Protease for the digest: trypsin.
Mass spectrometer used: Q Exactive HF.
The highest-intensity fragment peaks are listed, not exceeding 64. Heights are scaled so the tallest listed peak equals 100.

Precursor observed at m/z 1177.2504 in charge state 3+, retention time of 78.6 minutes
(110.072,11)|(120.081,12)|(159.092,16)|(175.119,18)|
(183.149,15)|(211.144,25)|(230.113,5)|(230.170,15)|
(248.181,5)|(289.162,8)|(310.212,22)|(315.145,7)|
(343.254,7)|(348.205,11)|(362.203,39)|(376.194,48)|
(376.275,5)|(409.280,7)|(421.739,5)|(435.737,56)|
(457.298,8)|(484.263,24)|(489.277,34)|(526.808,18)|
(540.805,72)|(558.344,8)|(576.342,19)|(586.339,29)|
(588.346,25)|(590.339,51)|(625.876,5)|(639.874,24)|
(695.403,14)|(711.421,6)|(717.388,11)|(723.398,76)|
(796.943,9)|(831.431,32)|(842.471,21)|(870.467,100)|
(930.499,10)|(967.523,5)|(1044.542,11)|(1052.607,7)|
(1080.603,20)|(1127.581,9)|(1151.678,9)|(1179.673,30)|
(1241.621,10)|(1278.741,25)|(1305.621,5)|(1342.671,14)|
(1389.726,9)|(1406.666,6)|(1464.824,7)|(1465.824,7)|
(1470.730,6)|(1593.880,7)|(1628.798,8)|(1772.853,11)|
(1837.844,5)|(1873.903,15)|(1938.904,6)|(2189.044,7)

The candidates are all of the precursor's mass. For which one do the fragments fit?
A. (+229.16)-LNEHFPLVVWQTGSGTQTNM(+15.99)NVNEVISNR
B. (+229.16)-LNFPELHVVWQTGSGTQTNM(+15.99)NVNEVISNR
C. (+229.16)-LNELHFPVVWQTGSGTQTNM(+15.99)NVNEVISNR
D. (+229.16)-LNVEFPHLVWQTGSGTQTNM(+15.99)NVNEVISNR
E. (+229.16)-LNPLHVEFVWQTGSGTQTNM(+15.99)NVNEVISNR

A.

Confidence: firm
Annotation: b5 870.47 | b4 723.40 | b7++ 540.81 | b5++ 435.74 | b8++ 590.34 | y3 376.19 | b4++ 362.20 | y4 489.28 | y7 831.43 | b8 1179.67 | b3 586.34 | b9 1278.74 | internal PL 211.14 | y5 588.35 | b9++ 639.87 | b6++ 484.26 | internal PLV 310.21 | a5 842.47 | b7 1080.60 | y1 175.12 | Imm-W 159.09 | y18-CH4SO 1873.90 | internal PL-CO 183.15 | intact tag 230.17 | y12-CH4SO 1342.67 | a4 695.40 | Imm-F 120.08 | Imm-H 110.07 | y9 1044.54 | y17-CH4SO 1772.85 | y6 717.39 | y11-CH4SO 1241.62 | y8 930.50 | a8 1151.68 | b11++ 796.94 | y10-CH4SO 1127.58 | y2 289.16 | a3 558.34 | y15-CH4SO 1628.80 | b2 457.30 | internal WQ 315.15 | a7 1052.61 | b10 M+1 1465.82 | internal PLVV 409.28 | b10 1464.82 | b1 343.25 | y12 1406.67 | y13-CH4SO 1470.73 | internal QT 230.11 | b6 967.52 | y11 1305.62